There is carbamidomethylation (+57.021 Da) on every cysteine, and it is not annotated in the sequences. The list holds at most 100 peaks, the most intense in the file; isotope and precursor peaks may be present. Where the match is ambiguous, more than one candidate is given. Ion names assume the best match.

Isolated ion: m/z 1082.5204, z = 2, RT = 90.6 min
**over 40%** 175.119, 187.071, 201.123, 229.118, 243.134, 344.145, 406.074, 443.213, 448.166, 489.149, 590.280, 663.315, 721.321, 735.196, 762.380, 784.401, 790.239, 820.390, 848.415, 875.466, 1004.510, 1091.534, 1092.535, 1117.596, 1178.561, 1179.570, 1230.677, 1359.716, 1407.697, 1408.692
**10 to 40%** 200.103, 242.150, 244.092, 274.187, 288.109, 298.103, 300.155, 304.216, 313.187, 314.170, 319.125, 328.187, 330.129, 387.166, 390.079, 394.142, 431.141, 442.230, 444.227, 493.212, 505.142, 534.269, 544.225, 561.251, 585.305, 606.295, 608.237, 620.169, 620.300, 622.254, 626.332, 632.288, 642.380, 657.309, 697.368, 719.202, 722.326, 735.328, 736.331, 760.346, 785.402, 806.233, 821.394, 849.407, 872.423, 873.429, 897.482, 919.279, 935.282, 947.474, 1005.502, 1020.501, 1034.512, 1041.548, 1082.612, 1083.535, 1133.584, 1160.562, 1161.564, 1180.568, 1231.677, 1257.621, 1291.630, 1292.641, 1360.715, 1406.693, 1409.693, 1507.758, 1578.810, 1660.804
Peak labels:
y3 +GEN: 319.125
y4 +E: 448.166
y5 +L: 561.251
y6 +A: 632.288
y7 +Q: 760.346
y8 +I: 873.429
y12: 1257.621
b2 +DL: 229.118
b3 +V: 328.187
b4 +D: 443.213
b5 +F: 590.280
b6 +M: 721.321
b7 +V: 820.390
b11: 1160.562
y2-H2O: 244.092
y4-NH3: 431.141
y5-NH3: 544.225
a2: 201.123
int LEG: 300.155
int IQA: 313.187
int ALE: 314.170
int DFM: 394.142
int QALE: 442.230
int MIQA: 444.227
int VDFM: 493.212
b6 isotope: 722.326
b7 isotope: 821.394
b11 isotope: 1161.564
Sequence: DLVDFMVSGPVMIQALEGEN [0.99]
PTMs: none
Molecular formula: C94H150N22O32S2
Theoretical neutral mass: 2163.0228 Da
Explained intensity: 30%
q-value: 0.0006
Protein match: Nucleoside diphosphate kinase (ndk, Q0K958)
Measured neutral mass: 2163.026 Da
Cleavage: one end was not made by the enzyme
Order not fixed by the main ion series: D1-L2, G9-V11, G18-N20

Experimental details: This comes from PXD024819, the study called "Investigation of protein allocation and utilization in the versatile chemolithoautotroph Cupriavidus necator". Species sampled: Cupriavidus necator H16. Sample conditions: strain: H16 (DSM 428); genome: GCA_000009285.2; material: whole cells; setting: chemostat steady state; medium: minimal medium, ammonium limitation (fructose carbon source); dilution rate: 0.25 per hour. Proteins were proteolysed with trypsin. These are HCD spectra acquired on Q Exactive HF.